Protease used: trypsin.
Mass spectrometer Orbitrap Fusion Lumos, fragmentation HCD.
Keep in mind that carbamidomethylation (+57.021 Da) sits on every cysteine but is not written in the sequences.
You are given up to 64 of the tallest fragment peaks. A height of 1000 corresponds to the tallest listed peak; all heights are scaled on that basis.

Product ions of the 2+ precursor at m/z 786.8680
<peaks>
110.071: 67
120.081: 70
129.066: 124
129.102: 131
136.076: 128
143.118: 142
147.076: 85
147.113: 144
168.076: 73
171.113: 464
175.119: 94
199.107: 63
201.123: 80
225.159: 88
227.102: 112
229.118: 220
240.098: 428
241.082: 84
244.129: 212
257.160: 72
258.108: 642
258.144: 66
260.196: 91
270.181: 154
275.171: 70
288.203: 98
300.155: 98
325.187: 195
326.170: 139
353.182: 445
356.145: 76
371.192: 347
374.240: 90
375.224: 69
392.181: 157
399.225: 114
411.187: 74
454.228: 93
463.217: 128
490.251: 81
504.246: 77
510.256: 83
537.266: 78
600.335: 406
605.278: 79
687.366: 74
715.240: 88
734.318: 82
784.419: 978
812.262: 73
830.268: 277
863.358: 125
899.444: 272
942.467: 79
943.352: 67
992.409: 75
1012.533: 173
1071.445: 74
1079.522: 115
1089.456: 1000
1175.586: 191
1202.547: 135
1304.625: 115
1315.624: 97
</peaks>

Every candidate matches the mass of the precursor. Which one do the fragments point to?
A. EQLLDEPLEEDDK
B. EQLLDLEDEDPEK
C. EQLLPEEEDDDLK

C, which is EQLLPEEEDDDLK.

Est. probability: 99%
Peak assignments: [(147.113, "y1"), (260.196, "y2"), (375.224, "y3"), (490.251, "y4"), (605.278, "y5"), (734.318, "y6"), (863.358, "y7"), (992.409, "y8"), (1089.456, "y9"), (1202.547, "y10"), (1315.624, "y11"), (258.108, "b2"), (371.192, "b3"), (129.102, "y1-H2O"), (1071.445, "y9-H2O"), (240.098, "b2-H2O"), (241.082, "b2-NH3"), (353.182, "b3-H2O"), (356.145, "internal-PEE"), (715.240, "internal-PEEEDD")]
Apparently also in the isolation window: VAVEYLDPSPEVQK (2+, m/z 787.41): b2 171.113, b3 270.181, y2 275.171, y3 374.240, b4 399.225, y5 600.335, y6 687.366, y7 784.419, y8 899.444, y9 1012.533